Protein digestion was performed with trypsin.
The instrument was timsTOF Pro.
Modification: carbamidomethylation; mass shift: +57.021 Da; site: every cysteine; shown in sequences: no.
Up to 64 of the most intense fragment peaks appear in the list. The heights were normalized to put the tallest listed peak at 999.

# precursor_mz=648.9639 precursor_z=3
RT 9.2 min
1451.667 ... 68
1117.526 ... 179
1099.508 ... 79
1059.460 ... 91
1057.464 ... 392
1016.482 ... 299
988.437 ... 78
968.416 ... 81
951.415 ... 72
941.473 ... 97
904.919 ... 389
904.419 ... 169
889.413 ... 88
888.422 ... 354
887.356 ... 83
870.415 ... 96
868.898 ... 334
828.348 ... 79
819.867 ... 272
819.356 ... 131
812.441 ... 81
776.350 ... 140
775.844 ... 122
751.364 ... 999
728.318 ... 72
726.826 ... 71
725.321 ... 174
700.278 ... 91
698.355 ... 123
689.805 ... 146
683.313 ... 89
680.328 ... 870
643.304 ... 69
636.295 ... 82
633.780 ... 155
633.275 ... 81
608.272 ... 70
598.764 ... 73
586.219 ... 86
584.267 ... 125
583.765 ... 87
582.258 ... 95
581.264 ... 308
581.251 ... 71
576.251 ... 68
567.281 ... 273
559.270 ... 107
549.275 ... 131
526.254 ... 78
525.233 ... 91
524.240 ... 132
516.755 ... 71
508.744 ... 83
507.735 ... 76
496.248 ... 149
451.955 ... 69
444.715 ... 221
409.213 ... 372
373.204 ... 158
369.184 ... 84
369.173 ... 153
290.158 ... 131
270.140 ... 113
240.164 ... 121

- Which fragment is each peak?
  409.213 is y3 +SFR, 524.240 is y4 +D, 581.264 is y5 +G, 680.328 is y6 +V, 751.364 is y7 +A, 888.422 is y8 +H, 444.715 is y8++, 1016.482 is y10 +GA, 508.744 is y10++, 1117.526 is y11 +T, 559.270 is y11++, 689.805 is y13++ +CT, 725.321 is y14++ +A, 775.844 is y15++ +T, 819.356 is y16++ +S, 868.898 is y17++ +V, 904.419 is y18++ +A, 496.248 is b5, 567.281 is b6 +A, 828.348 is b8 +CT, 1057.464 is b11 +TGA, 633.275 is b13++ +HA, 870.415 is y8-H2O, 1099.508 is y11-H2O, 290.158 is b3-H2O, 549.275 is b6-H2O, 968.416 is b10-H2O, 776.350 is y15++ isotope

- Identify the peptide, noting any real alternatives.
  HAVSTACTTGAHAVGDSFR
ID confidence: very high, 99%
Not ruled out: none close